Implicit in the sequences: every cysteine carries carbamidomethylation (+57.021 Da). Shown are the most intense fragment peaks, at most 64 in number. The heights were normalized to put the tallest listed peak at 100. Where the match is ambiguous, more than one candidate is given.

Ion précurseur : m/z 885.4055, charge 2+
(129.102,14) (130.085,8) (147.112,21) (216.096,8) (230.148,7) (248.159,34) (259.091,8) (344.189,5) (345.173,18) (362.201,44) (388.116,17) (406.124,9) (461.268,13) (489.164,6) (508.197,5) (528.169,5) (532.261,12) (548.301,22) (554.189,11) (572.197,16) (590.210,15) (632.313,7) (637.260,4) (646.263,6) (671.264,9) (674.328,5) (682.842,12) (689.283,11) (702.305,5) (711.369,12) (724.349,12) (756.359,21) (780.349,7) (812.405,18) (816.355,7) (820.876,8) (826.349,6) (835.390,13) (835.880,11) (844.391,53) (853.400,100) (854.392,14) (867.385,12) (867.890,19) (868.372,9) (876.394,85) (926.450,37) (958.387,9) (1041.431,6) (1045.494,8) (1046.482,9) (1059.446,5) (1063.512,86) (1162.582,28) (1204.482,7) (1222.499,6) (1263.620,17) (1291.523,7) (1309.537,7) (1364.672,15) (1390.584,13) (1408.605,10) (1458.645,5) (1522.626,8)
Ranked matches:
1) EEM[+15.9949]TTVHNTYSVNTK (0.99)
Elemental formula: C73H116N20O29S | Mass error: +1.5 ppm | Bond coverage: 14 of 14 | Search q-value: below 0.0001 | Organism: Caenorhabditis elegans | Neutral mass: 1768.796 Da
Fragment ions:
147.112 → y_1
248.159 → y_2
362.201 → y_3
461.268 → y_4
548.301 → y_5
711.369 → y_6
812.405 → y_7
926.450 → y_8
1063.512 → y_9
532.261 → y_9^2+
1162.582 → y_10
1263.620 → y_11
632.313 → y_11^2+
1364.672 → y_12
682.842 → y_12^2+
756.359 → y_13^2+
820.876 → y_14^2+
259.091 → b_2
406.124 → b_3
958.387 → b_8
1059.446 → b_9
1222.499 → b_10
1309.537 → b_11
1408.605 → b_12
1522.626 → b_13
129.102 → y_1-18
130.085 → y_1-17
230.148 → y_2-18
344.189 → y_3-18
345.173 → y_3-17
1045.494 → y_9-18
1046.482 → y_9-17
674.328 → y_12-17^2+
388.116 → b_3-18
489.164 → b_4-18
590.210 → b_5-18
689.283 → b_6-18
780.349 → b_7-64
826.349 → b_7-18
1041.431 → b_9-18
1204.482 → b_10-18
1291.523 → b_11-18
646.263 → b_11-18^2+
1390.584 → b_12-18
1458.645 → b_13-64
853.400 → p-64^2+
876.394 → p-18^2+
216.096 → int NT

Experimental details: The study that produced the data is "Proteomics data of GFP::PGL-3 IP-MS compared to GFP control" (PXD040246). The sample originates from Caenorhabditis elegans. Recorded for this sample: material: embryos; treatment: heat stress (26 °C); extract: GFP-Trap immunoprecipitation. Enzyme: trypsin. Fragmentation: HCD; instrument: Orbitrap Exploris 480.